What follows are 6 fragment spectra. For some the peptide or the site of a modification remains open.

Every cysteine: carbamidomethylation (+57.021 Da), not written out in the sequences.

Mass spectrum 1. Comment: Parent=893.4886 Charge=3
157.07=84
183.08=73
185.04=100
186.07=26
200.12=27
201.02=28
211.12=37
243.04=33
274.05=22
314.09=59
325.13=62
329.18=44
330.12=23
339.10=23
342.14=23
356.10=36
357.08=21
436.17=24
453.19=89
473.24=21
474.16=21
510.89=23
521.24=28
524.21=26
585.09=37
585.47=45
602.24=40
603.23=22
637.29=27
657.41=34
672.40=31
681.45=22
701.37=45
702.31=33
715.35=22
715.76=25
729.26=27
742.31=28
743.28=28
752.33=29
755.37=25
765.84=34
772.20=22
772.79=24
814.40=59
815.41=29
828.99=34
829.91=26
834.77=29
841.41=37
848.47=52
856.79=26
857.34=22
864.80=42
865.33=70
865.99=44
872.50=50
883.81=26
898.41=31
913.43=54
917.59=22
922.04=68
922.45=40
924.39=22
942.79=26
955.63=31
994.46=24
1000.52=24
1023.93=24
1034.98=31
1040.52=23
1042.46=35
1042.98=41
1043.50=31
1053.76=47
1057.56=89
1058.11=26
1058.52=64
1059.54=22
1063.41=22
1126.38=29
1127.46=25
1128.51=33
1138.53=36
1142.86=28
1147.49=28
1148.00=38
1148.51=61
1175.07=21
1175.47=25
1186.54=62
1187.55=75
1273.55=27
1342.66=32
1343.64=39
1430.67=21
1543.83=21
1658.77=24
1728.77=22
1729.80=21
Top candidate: unknown

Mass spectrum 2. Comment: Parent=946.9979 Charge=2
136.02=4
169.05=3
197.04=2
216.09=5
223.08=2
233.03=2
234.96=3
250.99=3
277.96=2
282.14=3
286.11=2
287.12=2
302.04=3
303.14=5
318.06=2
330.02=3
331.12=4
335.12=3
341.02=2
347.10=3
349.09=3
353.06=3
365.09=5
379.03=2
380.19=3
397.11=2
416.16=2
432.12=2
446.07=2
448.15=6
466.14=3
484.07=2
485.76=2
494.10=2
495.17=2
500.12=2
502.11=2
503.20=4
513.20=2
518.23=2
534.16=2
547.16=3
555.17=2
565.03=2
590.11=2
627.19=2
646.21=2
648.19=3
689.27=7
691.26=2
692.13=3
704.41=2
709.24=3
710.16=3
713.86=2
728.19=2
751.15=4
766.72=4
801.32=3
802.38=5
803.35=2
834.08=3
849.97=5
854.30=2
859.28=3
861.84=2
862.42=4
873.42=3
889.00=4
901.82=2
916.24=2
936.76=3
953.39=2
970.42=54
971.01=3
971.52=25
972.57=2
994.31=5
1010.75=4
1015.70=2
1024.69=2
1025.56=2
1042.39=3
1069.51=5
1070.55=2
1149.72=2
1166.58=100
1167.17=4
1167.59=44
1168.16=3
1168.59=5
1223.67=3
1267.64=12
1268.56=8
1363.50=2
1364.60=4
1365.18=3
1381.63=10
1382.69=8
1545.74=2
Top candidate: not identified

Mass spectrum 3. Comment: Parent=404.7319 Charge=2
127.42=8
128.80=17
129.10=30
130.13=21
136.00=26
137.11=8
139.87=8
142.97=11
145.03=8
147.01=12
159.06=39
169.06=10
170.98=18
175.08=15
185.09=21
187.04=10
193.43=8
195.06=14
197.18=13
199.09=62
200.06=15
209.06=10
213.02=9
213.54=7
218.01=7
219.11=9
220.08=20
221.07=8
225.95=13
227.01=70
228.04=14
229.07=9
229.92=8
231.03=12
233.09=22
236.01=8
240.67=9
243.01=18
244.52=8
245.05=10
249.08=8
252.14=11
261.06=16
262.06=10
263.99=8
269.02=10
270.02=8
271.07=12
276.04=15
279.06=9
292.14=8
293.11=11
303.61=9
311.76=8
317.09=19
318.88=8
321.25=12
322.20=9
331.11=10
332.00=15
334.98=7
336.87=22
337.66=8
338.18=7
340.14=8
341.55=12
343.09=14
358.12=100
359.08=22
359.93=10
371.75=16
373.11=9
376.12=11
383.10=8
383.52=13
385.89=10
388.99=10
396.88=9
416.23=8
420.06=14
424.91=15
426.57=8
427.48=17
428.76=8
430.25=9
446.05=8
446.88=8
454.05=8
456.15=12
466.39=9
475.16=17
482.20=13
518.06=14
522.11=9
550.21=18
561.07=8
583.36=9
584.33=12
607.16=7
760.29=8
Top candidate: no confident match

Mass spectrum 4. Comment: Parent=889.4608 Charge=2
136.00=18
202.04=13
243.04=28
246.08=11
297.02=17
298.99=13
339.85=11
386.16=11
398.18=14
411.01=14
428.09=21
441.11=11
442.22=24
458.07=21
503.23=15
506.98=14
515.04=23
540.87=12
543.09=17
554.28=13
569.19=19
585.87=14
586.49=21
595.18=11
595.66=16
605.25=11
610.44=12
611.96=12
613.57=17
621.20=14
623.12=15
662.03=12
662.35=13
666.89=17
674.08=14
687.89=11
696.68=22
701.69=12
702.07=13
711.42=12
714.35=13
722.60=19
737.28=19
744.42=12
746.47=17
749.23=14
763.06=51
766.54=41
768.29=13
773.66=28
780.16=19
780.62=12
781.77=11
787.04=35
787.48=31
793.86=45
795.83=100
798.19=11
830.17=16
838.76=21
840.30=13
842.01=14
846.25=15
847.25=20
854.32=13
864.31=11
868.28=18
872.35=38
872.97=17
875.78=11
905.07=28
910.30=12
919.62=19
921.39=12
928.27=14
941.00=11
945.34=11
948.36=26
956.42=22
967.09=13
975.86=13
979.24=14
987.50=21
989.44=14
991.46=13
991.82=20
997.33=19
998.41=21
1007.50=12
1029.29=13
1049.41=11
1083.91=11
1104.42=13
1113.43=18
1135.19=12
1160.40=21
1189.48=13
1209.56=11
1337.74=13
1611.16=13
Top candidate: unidentified

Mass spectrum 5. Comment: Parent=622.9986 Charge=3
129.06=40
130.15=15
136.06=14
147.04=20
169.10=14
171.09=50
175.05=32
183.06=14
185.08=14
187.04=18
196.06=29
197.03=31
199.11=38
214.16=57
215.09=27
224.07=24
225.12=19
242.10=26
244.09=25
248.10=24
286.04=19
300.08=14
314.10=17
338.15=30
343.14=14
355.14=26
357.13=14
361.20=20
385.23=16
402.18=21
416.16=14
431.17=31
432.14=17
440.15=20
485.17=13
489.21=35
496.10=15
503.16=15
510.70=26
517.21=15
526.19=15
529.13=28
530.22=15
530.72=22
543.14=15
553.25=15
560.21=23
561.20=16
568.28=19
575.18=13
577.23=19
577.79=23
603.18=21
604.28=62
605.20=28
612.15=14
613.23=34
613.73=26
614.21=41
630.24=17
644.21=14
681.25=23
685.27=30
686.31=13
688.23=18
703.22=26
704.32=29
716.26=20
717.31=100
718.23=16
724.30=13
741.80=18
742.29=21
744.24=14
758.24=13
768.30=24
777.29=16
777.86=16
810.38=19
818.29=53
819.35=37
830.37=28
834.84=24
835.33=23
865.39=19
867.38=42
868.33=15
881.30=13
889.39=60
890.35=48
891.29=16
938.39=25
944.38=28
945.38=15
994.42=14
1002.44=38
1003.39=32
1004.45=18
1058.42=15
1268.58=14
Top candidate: not identified

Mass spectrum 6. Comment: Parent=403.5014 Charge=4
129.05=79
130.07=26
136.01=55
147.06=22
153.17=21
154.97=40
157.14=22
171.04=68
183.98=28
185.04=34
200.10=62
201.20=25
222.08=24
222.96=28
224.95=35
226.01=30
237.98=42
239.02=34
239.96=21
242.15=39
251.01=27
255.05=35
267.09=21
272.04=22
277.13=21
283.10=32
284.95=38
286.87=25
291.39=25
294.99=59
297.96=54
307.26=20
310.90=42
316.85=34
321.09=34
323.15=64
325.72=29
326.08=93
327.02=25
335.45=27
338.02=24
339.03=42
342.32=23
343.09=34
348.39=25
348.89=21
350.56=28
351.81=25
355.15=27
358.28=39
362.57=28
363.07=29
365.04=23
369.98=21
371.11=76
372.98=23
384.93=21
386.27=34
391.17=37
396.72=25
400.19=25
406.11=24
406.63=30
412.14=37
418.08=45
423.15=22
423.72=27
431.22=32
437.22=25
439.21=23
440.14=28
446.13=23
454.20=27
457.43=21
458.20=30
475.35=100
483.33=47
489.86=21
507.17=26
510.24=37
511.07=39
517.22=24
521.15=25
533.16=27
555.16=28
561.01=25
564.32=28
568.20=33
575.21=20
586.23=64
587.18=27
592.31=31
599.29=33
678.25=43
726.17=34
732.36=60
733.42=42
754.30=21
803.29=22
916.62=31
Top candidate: no reliable match

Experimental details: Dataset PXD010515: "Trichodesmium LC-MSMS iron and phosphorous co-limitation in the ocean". The sample analysed here came from Trichodesmium erythraeum IMS101. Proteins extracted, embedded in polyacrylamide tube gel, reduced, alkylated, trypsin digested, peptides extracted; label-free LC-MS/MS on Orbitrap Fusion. Protease: trypsin. Acquired on Orbitrap Fusion. Fragment m/z values are accurate only to about 0.5.